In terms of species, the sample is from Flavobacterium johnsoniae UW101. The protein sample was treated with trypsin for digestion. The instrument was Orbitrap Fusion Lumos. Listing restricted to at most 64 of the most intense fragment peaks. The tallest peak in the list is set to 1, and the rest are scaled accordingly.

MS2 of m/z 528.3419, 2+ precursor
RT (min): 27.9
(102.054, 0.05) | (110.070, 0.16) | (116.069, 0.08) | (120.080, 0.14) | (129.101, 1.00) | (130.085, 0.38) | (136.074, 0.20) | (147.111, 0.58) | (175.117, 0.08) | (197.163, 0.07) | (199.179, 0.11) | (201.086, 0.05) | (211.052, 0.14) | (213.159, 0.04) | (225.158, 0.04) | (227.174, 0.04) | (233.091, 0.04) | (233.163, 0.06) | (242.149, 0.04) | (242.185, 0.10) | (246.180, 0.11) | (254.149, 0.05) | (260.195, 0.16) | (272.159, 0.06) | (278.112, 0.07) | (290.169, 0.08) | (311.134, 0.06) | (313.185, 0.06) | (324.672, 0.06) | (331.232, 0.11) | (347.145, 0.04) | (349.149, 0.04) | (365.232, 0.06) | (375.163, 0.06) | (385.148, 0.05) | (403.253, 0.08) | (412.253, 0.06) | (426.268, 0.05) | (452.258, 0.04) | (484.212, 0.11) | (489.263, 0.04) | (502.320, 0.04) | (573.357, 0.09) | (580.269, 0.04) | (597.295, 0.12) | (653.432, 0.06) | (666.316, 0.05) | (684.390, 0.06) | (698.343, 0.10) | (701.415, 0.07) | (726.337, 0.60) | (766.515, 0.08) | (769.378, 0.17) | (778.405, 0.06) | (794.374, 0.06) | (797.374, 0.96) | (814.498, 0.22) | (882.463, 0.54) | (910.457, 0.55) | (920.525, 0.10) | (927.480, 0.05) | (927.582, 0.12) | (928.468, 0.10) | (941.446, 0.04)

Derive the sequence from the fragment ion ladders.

Precursor m/z 528.3419 at 2+ works out to 1054.669 Da neutral mass.

y series (read from the C-terminus; start 19.018, water plus a proton):
y1 147.111: +128.093 = K
y2 290.169: +143.058 = E(+14.02)
y3 403.253: +113.084 = L/I
y4 502.320: +99.067 = V
y5 573.357: +71.037 = A
y6 701.415: +128.058 = Q
y7 814.498: +113.083 = L/I
y8 927.582: +113.084 = L/I
The whole peptide (MH+) lies 128.09 above the last y ion, matching K

Take a proton (1.007) as the start and read the b series from the N-terminus:
b2 242.185: +241.178 = a gap, perhaps K + L/I
b 653.432: +411.247 = unidentified residues
b 766.515: +113.083 = L/I
From the final b ion to the full peptide (MH+, water subtracted): 271.15 = unidentified residues

This spectrum was matched to KLLQAVLE[Methyl]K, which has a computed mass of 1054.675 Da. The ladders do not distinguish L from I.

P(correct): 0.90
What each peak is: 147.111 y1 | 290.169 y2 | 403.253 y3 | 502.320 y4 | 573.357 y5 | 701.415 y6 | 814.498 y7 | 927.582 y8 | 242.185 b2 | 653.432 b6 | 766.515 b7 | 129.101 y1-H2O | 130.085 y1-NH3 | 272.159 y2-H2O | 684.390 y6-NH3 | 225.158 b2-NH3 | 233.163 b4-H2O²⁺ | 313.185 int LQA | 412.253 int LQAV | 426.268 int LLQA